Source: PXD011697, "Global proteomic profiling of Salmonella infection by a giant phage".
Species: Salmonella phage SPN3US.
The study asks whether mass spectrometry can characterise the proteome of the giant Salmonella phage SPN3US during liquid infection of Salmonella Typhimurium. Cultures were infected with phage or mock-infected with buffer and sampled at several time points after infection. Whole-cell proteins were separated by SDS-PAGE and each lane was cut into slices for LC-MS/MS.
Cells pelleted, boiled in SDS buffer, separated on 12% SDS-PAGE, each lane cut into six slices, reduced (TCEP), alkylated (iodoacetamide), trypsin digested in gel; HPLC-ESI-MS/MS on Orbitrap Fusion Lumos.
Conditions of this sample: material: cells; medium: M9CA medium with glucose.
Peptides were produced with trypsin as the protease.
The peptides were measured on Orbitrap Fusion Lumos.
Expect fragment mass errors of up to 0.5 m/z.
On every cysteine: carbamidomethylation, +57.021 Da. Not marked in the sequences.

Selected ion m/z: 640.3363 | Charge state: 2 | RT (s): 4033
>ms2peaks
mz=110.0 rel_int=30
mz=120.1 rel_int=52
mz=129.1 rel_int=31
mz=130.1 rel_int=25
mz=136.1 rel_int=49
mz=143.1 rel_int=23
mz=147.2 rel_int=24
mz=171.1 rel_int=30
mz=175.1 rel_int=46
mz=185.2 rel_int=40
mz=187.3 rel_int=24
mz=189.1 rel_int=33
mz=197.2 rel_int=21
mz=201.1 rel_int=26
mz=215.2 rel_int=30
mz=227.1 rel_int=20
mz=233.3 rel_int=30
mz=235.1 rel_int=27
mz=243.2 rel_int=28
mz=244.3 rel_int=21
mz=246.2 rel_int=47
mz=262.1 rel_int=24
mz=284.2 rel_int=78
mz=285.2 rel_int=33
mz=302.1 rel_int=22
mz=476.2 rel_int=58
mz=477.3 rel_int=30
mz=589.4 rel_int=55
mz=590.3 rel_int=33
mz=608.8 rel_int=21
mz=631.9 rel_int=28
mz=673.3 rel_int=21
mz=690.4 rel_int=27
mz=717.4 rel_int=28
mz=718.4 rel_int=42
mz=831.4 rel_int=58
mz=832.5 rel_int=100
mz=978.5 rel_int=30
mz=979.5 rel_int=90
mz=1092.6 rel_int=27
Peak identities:
mz,ion
175.1,y1
246.2,y2
476.2,y4
589.4,y5
717.4,y6
831.4,y7
978.5,y8
189.1,b2
302.1,b3
171.1,b2-H2O
284.2,b3-H2O
673.3,b6-H2O
120.1,immonium F
Candidate sequences:
* STLFNQITEAR (prob. 0.99)
Modified residues: none
Monoisotopic mass: 1278.6568 Da
Error: +1.0 ppm
Bonds covered: 8 of 10
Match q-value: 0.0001
Stretches of unproven order: S1-T2, T8-E9